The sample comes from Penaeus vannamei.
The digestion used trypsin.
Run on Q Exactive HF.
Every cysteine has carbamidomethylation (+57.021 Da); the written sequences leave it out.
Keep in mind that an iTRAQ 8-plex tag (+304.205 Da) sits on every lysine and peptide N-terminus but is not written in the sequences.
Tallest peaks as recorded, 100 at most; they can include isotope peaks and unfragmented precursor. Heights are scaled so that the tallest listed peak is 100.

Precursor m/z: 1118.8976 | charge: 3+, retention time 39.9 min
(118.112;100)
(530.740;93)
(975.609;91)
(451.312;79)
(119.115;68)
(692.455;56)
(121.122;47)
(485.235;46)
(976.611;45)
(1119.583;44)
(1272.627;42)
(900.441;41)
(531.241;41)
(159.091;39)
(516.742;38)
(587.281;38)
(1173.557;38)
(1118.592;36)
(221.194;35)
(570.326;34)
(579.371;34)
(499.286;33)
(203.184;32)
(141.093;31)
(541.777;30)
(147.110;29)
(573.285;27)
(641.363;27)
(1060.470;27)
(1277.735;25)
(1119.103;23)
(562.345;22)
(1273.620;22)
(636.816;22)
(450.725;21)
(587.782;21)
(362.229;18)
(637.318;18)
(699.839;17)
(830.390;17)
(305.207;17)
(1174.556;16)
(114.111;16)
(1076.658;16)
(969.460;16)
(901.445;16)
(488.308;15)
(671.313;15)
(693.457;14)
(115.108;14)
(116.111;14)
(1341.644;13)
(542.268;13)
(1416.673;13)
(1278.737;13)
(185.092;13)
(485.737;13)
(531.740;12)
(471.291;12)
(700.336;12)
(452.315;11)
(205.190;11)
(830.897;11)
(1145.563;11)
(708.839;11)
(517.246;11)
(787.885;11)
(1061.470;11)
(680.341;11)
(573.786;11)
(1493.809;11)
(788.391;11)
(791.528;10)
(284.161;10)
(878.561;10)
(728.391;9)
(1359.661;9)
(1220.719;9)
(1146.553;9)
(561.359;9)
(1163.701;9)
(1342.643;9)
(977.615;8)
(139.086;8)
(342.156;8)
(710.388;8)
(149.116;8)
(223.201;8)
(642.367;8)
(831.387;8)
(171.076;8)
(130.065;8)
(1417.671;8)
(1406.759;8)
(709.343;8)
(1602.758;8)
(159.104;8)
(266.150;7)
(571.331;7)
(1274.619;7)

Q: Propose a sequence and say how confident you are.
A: GHAASGDCIVSGWGTTSEGGSTPSVLQK (confidence 99%)

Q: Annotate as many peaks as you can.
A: 451.31 y1 +K | 579.37 y2 +Q | 692.46 y3 +L | 791.53 y4 +V | 878.56 y5 +S | 975.61 y6 +P | 488.31 y6^2 | 1076.66 y7 +T | 1163.70 y8 +S | 1220.72 y9 +G | 1277.74 y10 +G | 1406.76 y11 +E | 1493.81 y12 +S | 362.23 b1 +G | 499.29 b2 +H | 570.33 b3 +A | 641.36 b4 +A | 728.39 b5 +S | 900.44 b7 +GD | 450.73 b7^2 | 1060.47 b8 +C | 530.74 b8^2 | 1173.56 b9 +I | 587.28 b9^2 | 1272.63 b10 +V | 636.82 b10^2 | 1359.66 b11 +S | 680.34 b11^2 | 1416.67 b12 +G | 708.84 b12^2 | 1602.76 b13 +W | 830.39 b14^2 +G | 561.36 y2-H2O | 562.35 y2-NH3 | 710.39 b5-H2O | 1341.64 b11-H2O | 671.31 b11-H2O^2 | 699.84 b12-H2O^2 | 471.29 a2 | 1145.56 a9 | 185.09 PS internal | 266.15 PSV-H2O internal | 284.16 PSV internal | 159.09 immonium W | 114.11 reporter | 115.11 reporter | 116.11 reporter | 118.11 reporter | 119.12 reporter | 121.12 reporter | 452.32 y1 M+1 | 531.24 b8^2 M+1 | 531.74 b8^2 M+2 | 571.33 b3 M+1 | 587.78 b9^2 M+1 | 637.32 b10^2 M+1 | 642.37 b4 M+1 | 693.46 y3 M+1 | 700.34 b12-H2O^2 M+1 | 709.34 b12^2 M+1 | 830.90 b14^2 M+1 | 901.45 b7 M+1 | 976.61 y6 M+1 | 977.62 y6 M+2 | 1061.47 b8 M+1 | 1174.56 b9 M+1 | 1273.62 b10 M+1 | 1274.62 b10 M+2 | 1278.74 y10 M+1 | 1342.64 b11-H2O M+1 | 1417.67 b12 M+1